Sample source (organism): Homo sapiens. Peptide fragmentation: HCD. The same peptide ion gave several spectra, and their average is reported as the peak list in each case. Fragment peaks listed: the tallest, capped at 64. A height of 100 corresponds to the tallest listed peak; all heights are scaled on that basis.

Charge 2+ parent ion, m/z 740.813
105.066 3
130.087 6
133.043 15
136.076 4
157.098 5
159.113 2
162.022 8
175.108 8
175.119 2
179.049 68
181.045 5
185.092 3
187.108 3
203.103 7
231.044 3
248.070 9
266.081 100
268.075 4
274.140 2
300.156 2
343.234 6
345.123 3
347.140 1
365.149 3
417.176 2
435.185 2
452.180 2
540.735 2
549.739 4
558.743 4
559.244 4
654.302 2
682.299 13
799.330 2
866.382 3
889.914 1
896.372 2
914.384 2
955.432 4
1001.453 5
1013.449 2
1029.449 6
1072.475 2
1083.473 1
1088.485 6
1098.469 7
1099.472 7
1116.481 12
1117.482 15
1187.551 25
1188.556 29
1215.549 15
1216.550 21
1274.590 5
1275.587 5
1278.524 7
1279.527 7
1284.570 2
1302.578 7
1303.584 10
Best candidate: TTC(+57.02)YRPSYSVSC(+57.02)
Assignment confidence: firm, 99%
PTMs: carbamidomethylation on C3 and carbamidomethylation on C12
Formula: C61H93N17O22S2
Calculated monoisotopic mass: 1479.6123 Da
Intensity explained: 89%
Bonds covered: 8 of 11
Order not fixed by the main ion series: C3-Y4, P6-S7
Ions assigned: Imm-C(cam) = 133.043, Imm-Y = 136.076, int. SV-CO = 159.113, a2 = 175.108, y1 = 179.049, b2-H2O = 185.092, int. SV = 187.108, b2 = 203.103, y2-H2O = 248.070, y2 = 266.081, int. SVS = 274.140, b3-H2O = 345.123, y3-H2O = 347.140, y3 = 365.149, int. PSYS = 435.185, y4 = 452.180, b9-H2O^2 = 549.739, b9^2 = 558.743, b9^2 M+1 = 559.244, a5 = 654.302, b5 = 682.299, y7 = 799.330, b7 = 866.382, y8 = 955.432, a8 = 1001.453, b8 = 1029.449, a9 = 1088.485, b9-H2O = 1098.469, b9-H2O M+1 = 1099.472, b9 = 1116.481, b9 M+1 = 1117.482, a10 = 1187.551, a10 M+1 = 1188.556, b10 = 1215.549, b10 M+1 = 1216.550, a11 = 1274.590, a11 M+1 = 1275.587, y10 = 1278.524, y10 M+1 = 1279.527, b11-H2O = 1284.570, b11 = 1302.578, b11 M+1 = 1303.584